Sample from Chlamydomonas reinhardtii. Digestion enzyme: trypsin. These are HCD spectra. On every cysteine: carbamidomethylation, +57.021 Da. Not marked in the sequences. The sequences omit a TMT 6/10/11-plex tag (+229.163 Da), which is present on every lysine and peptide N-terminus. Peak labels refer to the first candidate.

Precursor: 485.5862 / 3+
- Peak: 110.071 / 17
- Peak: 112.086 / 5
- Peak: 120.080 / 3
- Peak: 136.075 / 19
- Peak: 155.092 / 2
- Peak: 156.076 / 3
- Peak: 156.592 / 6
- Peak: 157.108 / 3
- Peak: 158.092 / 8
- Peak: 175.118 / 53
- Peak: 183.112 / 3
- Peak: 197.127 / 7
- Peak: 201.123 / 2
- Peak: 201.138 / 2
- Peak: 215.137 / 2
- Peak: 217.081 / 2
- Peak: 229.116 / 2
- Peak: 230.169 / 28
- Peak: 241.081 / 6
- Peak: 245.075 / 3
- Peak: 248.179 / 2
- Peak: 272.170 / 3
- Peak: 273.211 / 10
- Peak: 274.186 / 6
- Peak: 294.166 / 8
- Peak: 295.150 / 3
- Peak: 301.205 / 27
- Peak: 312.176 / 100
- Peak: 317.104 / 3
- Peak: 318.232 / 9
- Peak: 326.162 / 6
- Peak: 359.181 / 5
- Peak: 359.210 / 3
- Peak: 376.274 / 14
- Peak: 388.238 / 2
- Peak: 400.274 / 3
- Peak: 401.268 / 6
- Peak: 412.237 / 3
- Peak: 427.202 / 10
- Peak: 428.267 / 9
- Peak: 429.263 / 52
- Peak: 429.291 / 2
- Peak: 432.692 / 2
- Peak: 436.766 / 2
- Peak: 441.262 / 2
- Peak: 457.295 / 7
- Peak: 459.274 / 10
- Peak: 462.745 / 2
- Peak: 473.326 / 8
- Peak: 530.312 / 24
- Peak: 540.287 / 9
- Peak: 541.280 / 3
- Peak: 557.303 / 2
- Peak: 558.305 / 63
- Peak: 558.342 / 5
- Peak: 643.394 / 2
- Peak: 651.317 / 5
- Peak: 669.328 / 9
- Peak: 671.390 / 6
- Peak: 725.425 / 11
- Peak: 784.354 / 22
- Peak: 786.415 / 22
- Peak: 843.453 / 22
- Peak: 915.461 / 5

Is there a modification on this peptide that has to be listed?
None to report.

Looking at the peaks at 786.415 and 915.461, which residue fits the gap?
Here the gap is 129.046, a match for glutamate (E) with its residue mass of 129.043.

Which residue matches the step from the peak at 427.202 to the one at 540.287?
Measured gap 113.085 versus residue mass 113.084: a match to leucine or isoleucine (L/I).

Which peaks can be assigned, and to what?
175.12 y1 +R
312.18 y2 +H
156.59 y2²⁺
427.20 y3 +D
540.29 y4 +L
669.33 y5 +E
784.35 y6 +D
301.21 b1 +A
429.26 b2 +Q
558.31 b3 +E
671.39 b4 +L
786.42 b5 +D
915.46 b6 +E
157.11 y1-H2O
158.09 y1-NH3
294.17 y2-H2O
295.15 y2-NH3
651.32 y5-H2O
326.16 y5-H2O²⁺
412.24 b2-NH3
541.28 b3-NH3
273.21 a1
401.27 a2
530.31 a3
643.39 a4
201.12 int(LD-CO)
217.08 int(DE-CO)
229.12 int(LD)
245.08 int(DE)
110.07 Imm-H
112.09 Imm-R-NH3
230.17 tag ion

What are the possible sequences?
AQELDELDHR
P(correct): 99%

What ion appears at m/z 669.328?
mz=669.328; ion=y5; description=the last 5 residues (ELDHR), charge 1+

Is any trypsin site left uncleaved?
Zero.

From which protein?
Uncharacterized protein (CHLRE_03g201200v5, A0A2K3DZF1), residues 311 to 320.

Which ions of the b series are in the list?
b1, b2, b3, b4, b5 and b6.